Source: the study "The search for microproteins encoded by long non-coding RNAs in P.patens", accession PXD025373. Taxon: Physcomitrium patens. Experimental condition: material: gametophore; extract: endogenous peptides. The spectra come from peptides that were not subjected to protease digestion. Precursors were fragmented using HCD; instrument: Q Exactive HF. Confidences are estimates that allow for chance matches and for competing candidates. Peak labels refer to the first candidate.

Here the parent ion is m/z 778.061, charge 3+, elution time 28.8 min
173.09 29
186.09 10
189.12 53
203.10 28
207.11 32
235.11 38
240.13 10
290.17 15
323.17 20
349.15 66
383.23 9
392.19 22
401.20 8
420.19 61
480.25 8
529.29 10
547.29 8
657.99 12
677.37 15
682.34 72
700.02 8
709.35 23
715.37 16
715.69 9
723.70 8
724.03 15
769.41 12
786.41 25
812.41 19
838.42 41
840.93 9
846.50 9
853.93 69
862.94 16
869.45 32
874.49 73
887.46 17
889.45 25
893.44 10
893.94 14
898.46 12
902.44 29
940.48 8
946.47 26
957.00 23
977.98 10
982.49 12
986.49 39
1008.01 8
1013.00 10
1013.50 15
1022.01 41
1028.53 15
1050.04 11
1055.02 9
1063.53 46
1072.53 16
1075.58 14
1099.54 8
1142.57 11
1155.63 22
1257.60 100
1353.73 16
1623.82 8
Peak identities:
1257.60  b12
349.15  b3
420.19  b4
189.12  y2
1063.53  b21-H2O++
1022.01  b20++
986.49  b19++
235.11  b2
207.11  a2
173.09  internal-AT
902.44  b17++
957.00  y19++
392.19  a4
1072.53  b21++
1028.53  b10
290.17  y3
1013.50  b20-NH3++
1075.58  y11
893.94  b17-H2O++ isotope
1142.57  b11
893.44  b17-H2O++
977.98  b19-NH3++
1013.00  b20-H2O++
529.29  y6
186.09  internal-AN
240.13  internal-PAA
1099.54  b22-NH3++
547.29  internal-PKYGT
Suggested sequence: YANAPGQRAVNDPKYGTPAATAV - 0.90
Modifications: none; Molecular formula: C102H158N30O33; Bonds covered: 10 of 22; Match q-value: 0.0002; From protein: Uncharacterized protein (LOC112281375, A9SPV7); Order not fixed by the main ion series: Y1-A2, P5-V10, P13-T17, P18-A19, A22-V23